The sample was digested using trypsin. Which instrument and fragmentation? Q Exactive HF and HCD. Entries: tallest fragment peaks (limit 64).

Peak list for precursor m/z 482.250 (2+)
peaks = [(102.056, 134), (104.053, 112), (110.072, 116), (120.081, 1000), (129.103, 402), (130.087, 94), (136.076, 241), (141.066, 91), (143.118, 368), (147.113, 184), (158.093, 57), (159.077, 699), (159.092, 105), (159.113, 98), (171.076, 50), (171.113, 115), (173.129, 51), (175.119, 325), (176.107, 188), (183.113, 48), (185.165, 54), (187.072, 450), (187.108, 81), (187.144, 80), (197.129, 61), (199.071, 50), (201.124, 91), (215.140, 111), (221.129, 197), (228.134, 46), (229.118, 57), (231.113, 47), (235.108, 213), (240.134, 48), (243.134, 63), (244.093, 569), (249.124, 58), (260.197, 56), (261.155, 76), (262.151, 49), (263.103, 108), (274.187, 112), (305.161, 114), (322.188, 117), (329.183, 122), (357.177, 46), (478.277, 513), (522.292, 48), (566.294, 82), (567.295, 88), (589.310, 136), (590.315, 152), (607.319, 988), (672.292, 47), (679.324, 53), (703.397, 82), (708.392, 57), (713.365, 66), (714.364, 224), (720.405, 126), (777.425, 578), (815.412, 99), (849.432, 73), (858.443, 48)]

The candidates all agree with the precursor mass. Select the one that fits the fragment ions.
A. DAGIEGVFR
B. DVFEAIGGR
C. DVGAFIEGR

The peptide is DAGIEGVFR (A). Ion types: b and y; matched: 9 for A, 1 for B and 1 for C.

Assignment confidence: 99%
Annotation: 120.08 (imm(F)), 607.32 (y5), 159.08 (a2), 777.43 (y7), 244.09 (b3), 478.28 (y4), 187.07 (b2), 143.12 (internal-GI-CO), 175.12 (y1), 589.31 (y5-H2O), 102.06 (imm(E)), 720.41 (y6), 329.18 (a4), 322.19 (y2), 171.11 (internal-GI), 305.16 (y2-NH3), 215.14 (internal-IE-CO), 243.13 (internal-IE), 158.09 (y1-NH3), 357.18 (b4)